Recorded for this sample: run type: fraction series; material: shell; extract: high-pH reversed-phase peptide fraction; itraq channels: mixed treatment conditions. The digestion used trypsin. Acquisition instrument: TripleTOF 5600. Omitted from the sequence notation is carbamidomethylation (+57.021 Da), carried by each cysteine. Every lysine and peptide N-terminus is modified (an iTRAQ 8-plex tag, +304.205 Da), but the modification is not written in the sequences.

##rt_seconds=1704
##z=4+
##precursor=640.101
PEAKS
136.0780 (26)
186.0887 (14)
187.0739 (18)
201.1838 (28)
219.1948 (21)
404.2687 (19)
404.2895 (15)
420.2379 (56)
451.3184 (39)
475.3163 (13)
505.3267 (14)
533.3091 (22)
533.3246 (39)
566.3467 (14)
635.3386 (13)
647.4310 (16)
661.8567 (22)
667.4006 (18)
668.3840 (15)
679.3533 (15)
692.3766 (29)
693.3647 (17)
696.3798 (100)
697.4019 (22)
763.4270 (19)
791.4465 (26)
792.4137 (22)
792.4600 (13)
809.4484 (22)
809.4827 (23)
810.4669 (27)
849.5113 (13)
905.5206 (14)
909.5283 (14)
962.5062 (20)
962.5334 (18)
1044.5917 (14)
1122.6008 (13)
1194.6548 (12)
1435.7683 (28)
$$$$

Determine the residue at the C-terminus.
K, that is, lysine.

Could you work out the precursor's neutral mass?
Subtract 1.00728 from the m/z and multiply the result by 4: 2556.375 Da.

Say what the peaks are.
imm. Y 136.0780, b1+ 420.2379, y1+ 451.3184, a2+ 505.3267, b2+ 533.3246, y9++ 661.8567, a3+ 668.3840, b3+ 696.3798, b4-H2O+ 791.4465, y12-NH3++ 809.4484, b4+ 809.4827, y5+ 849.5113, b5-H2O+ 905.5206, b7+ 1122.6008, y8+ 1194.6548

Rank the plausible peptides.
{"DLYINQAIQMDVAGNRK": "near certain"}

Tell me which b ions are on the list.
b1, b2, b3, b4 and b7.